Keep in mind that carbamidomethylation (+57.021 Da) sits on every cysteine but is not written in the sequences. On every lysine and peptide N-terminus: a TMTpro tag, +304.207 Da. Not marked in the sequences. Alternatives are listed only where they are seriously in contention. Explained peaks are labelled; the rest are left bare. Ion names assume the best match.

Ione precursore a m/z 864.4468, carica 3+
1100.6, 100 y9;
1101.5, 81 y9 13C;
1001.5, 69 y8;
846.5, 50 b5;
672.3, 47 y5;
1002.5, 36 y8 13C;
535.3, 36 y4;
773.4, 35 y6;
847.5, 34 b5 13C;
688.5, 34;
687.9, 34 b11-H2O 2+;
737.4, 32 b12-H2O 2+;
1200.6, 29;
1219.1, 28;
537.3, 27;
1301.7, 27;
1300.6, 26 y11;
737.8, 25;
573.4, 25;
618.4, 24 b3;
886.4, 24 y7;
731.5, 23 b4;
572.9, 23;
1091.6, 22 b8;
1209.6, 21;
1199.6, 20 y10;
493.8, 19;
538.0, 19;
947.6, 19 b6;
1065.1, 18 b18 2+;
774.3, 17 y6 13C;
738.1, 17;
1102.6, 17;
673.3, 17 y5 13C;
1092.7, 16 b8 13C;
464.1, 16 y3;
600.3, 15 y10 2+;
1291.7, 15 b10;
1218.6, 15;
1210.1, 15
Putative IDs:
- VLTIDTGSAETVVDLTHACER [confident, 99%]
Chemical formula: C103[13C]7H184N28[15N]2O39S; Precursor mass error: -1.8 ppm; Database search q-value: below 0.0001; Order not shown by the fragments: V1-T3, G7-S8, A9-E10, C19-R21

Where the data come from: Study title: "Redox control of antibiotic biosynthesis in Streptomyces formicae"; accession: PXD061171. Sample from Streptomyces formicae. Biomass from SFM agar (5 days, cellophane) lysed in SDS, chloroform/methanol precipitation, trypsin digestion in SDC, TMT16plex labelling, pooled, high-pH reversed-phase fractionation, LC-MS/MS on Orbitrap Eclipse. Sample conditions: material: whole-cell biomass; medium: SFM agar; time: 5 days growth. Protease: trypsin. Run on Orbitrap Eclipse, fragmented with CID. Low-resolution MS/MS; allow 0.5 m/z on fragment masses.